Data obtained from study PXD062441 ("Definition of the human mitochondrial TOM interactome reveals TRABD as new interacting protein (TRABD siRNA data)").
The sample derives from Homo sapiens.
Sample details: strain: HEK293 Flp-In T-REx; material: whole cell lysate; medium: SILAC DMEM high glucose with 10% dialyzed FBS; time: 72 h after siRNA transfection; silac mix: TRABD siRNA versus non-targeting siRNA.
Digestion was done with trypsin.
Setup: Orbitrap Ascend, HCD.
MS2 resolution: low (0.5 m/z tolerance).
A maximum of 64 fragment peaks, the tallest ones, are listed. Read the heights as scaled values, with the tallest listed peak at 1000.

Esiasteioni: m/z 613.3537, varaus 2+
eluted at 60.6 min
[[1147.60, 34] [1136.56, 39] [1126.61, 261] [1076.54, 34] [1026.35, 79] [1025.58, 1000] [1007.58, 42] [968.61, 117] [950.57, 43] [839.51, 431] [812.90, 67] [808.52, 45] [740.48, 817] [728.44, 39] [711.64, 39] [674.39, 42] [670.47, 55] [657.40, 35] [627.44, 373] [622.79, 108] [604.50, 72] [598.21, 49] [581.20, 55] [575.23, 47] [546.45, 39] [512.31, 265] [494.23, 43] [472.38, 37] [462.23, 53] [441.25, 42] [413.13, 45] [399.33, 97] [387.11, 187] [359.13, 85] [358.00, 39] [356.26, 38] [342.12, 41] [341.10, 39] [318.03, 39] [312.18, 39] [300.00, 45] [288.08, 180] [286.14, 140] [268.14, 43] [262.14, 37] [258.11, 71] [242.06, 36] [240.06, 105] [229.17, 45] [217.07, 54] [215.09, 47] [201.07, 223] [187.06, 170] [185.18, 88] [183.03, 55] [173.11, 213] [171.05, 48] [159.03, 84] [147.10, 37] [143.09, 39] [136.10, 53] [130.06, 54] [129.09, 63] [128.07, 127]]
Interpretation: VTGEVLDILTR(+10)
Est. probability: 0.99
Mods: a heavy SILAC label on R11; Chemical formula: C47[13C]6H94N10[15N]4O18; Monoisotopic mass: 1224.6953 Da; Bonds covered: 10 of 10; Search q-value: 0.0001; Protein: Flotillin-1 (FLOT1, O75955); Species: Homo sapiens; Neutral mass: 1224.693 Da; Residues the ladder does not order: none
Ions assigned: [(1025.58, "y9"), (740.48, "y6"), (839.51, "y7"), (627.44, "y5"), (512.31, "y4"), (1126.61, "y10"), (201.07, "b2"), (173.11, "a2"), (387.11, "b4"), (286.14, "y2"), (968.61, "y8"), (240.06, "b3-H2O"), (399.33, "y3"), (185.18, "y1"), (359.13, "a4"), (604.50, "prec-H2O++"), (258.11, "b3"), (183.03, "b2-H2O"), (268.14, "y2-H2O"), (494.23, "y4-H2O"), (950.57, "y8-H2O"), (1007.58, "y9-H2O")]